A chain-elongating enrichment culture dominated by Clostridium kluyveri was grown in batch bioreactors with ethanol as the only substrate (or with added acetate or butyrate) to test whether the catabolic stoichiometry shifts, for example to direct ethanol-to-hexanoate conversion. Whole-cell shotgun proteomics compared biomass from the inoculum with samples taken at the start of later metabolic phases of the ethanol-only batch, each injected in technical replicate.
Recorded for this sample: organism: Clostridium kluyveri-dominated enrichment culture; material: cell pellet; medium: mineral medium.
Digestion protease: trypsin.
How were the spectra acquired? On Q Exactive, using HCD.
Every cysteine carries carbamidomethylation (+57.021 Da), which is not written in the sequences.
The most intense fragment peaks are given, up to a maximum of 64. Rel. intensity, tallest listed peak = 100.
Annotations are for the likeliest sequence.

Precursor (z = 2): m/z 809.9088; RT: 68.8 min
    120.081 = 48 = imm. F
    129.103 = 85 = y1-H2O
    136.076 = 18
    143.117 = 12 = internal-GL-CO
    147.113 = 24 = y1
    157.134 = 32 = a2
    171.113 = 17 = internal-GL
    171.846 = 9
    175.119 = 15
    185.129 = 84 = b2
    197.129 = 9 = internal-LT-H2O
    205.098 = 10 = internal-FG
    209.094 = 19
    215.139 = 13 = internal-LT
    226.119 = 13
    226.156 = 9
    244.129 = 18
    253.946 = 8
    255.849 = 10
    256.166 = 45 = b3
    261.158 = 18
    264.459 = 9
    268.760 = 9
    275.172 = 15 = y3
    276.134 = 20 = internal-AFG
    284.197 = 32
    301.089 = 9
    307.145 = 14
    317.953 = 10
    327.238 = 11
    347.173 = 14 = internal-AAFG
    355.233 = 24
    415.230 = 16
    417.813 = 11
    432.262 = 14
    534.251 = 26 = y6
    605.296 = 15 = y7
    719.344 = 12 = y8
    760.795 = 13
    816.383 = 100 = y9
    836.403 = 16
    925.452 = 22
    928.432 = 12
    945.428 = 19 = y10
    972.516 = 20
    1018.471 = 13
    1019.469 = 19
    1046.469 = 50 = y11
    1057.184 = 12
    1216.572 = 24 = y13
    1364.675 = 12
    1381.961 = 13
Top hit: IAAFGLTEPNAGSDAGK 0.99
Modified residues: none
Monoisotopic mass: 1617.7999 Da
Intensity explained: 60%
Bond coverage: 11 of 16
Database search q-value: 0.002
Measured neutral mass: 1617.803 Da
Order not shown by the fragments: I1-A2, G5-L6, G12-D14, A15-G16